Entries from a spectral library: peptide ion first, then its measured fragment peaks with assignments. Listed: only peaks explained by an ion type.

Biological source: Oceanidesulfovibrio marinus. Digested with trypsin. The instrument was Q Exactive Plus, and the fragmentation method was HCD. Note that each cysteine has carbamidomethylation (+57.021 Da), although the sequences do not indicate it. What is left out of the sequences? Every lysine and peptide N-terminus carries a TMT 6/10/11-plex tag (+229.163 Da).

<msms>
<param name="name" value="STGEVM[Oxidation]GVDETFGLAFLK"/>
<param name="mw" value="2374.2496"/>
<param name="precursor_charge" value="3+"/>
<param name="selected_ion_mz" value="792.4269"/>
<mzs>120.081 171.113 205.064 221.128 230.170 242.149 245.076 249.123 272.123 306.144 328.113 346.124 376.275 419.159 489.359 604.314 636.427 703.382 707.464 786.423 820.549 850.417 877.569 907.439 942.507 978.506 988.502 1006.506 1024.637 1121.534 1250.576 1333.612 1351.616</mzs>
<intensities>328 34 36 34 283 32 108 37 51 66 209 104 1000 49 570 127 682 283 643 40 149 217 273 149 31 35 43 362 88 80 74 60 36</intensities>
<annotation>"Imm-F" "int(GL)" "int(M[Oxidation]G)" "int(TF-CO)" "tag ion" "int(GLA)" "int(DE)" "int(TF)" "int(GVD)" "int(TFG)" "int(DET-H2O)" "int(DET)" "y1" "int(M[Oxidation]GVD)" "y2" "b4" "y3" "b5" "y4" "prec-H2O+++" "y5" "b6" "y6" "b7" "b8-CH4SO" "a8" "b8-H2O" "b8" "y7" "b9" "b10" "b11-H2O" "b11"</annotation>
</msms>
Estimated confidence: 99%

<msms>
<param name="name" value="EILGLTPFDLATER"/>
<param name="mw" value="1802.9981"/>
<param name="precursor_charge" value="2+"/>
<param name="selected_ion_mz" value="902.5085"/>
<mzs>112.087 120.081 158.092 175.119 185.128 203.102 215.139 230.170 231.097 287.135 304.160 331.217 359.212 360.155 388.181 405.209 444.301 459.220 461.201 472.296 473.239 476.245 544.276 557.385 572.304 585.380 589.329 642.402 704.357 727.491 755.486 828.540 838.525 856.534 893.500 931.448 948.478 1049.526 1162.605 1215.681 1219.630 1328.761 1332.714 1399.802 1445.798 1601.899 1629.887</mzs>
<intensities>18 24 27 523 15 13 21 338 38 28 40 171 846 136 90 42 168 30 19 666 34 53 19 60 28 476 1000 302 15 70 332 29 49 507 165 21 272 207 72 287 342 30 231 53 154 15 56</intensities>
<annotation>"Imm-R-NH3" "Imm-F" "y1-NH3" "y1" "int(LA)" "int(TE-CO)" "int(LT)" "tag ion" "int(TE)" "y2-NH3" "y2" "a1" "b1" "int(PFD)" "y3-NH3" "y3" "a2" "y4-NH3" "int(TPFD)" "b2" "int(PFDL)" "y4" "int(PFDLA)" "a3" "y5-NH3" "b3" "y5" "b4" "y6" "a5" "b5" "a6" "b6-H2O" "b6" "prec-H2O++" "y8-NH3" "y8" "y9" "y10" "b9" "y11" "b10" "y12" "b11" "y13" "a13" "b13"</annotation>
</msms>
Estimated confidence: 99%

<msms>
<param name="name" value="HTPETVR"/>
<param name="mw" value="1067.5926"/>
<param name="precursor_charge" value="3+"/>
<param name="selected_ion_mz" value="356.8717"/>
<mzs>102.055 110.071 112.087 158.092 175.119 184.118 225.636 230.170 234.642 274.162 274.186 292.164 301.169 338.684 339.234 350.868 367.228 375.235 440.281 450.266 468.277 486.266 504.277 601.329</mzs>
<intensities>89 192 47 108 435 275 50 1000 142 50 81 111 461 66 152 616 602 383 55 48 137 102 358 420</intensities>
<annotation>"Imm-E" "Imm-H" "Imm-R-NH3" "y1-NH3" "y1" "b1++" "b2-H2O++" "tag ion" "b2++" "b3-H2O++" "y2" "y5-H2O++" "y5++" "b4-H2O++" "a1" "prec-H2O+++" "b1" "y3" "a2" "b2-H2O" "b2" "y4-H2O" "y4" "y5"</annotation>
</msms>
Estimated confidence: 99%